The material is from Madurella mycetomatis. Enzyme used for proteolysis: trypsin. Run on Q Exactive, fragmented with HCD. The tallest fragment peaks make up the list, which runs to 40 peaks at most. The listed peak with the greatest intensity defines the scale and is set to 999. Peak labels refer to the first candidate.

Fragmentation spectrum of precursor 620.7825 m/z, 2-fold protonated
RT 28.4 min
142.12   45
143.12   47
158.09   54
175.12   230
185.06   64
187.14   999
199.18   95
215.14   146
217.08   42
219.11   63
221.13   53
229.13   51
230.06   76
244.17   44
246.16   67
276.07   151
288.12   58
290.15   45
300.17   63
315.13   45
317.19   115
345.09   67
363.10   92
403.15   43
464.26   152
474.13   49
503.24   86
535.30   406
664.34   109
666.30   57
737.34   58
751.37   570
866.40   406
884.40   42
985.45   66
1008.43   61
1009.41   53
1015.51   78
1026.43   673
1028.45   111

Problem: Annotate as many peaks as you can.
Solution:
| m/z | ion |
|---|---|
| 187.14 | a2 |
| 1026.43 | y9 |
| 751.37 | y7 |
| 535.30 | y5 |
| 866.40 | y8 |
| 175.12 | y1 |
| 464.26 | y4 |
| 276.07 | internal-C[Carbamidomethyl]D |
| 215.14 | b2 |
| 317.19 | y3 |
| 664.34 | y6 |
| 363.10 | internal-C[Carbamidomethyl]DS |
| 246.16 | y2 |
| 345.09 | internal-C[Carbamidomethyl]DS-H2O |
| 300.17 | y3-NH3 |
| 219.11 | internal-AF |
| 288.12 | internal-SEA |
| 158.09 | y1-NH3 |
| 1009.41 | y9-NH3 |
| 229.13 | y2-NH3 |
| 290.15 | internal-AFA |
| 403.15 | internal-DSEA |
| 217.08 | internal-SE |

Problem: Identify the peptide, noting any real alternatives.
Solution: TLC[Carbamidomethyl]DSEAFAAR
Certainty: 0.99

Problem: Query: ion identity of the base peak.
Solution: m/z 187.14 corresponds to a2, i.e. the first 2 residues (TL), charge 1+, minus CO.